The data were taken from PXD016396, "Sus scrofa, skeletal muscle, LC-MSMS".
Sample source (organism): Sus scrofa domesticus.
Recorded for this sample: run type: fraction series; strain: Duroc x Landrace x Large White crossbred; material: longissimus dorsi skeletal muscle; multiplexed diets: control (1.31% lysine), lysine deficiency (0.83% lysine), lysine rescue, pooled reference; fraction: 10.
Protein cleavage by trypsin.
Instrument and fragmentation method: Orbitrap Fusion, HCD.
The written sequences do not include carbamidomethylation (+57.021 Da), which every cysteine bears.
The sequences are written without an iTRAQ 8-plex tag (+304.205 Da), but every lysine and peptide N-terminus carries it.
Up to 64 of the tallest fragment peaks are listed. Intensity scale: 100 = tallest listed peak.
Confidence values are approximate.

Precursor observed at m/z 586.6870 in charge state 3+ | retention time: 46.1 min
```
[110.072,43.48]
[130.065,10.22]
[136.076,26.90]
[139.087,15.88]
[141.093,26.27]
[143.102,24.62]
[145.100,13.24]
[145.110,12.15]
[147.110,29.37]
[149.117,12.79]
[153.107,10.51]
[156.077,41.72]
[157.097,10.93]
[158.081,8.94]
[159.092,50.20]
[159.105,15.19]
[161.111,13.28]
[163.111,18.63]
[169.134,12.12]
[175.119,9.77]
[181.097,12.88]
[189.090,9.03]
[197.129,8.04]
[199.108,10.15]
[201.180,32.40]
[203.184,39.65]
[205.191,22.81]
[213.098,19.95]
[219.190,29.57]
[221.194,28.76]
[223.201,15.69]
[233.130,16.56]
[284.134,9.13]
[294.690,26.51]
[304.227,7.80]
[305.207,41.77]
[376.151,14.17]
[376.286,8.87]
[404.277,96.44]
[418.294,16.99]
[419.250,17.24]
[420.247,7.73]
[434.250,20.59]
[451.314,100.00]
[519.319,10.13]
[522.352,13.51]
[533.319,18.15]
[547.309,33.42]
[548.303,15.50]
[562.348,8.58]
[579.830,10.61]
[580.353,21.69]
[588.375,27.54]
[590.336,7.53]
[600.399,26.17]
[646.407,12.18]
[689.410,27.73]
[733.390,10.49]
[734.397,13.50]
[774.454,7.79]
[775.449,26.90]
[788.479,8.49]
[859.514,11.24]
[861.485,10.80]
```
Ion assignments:
110.072 → immonium H
159.092 → immonium W
294.690 → y2^2
376.286 → a1
404.277 → b1
451.314 → y1
579.830 → y7^2
588.375 → y2
600.399 → b3
774.454 → y3
861.485 → y4
Leading candidate: VPVPTVSWHK, high
Modifications: only the fixed ones; Precursor mass error: -3.3 ppm; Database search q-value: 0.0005; Measured neutral mass: 1757.039 Da; Order not shown by the fragments: P2-V3, P4-V6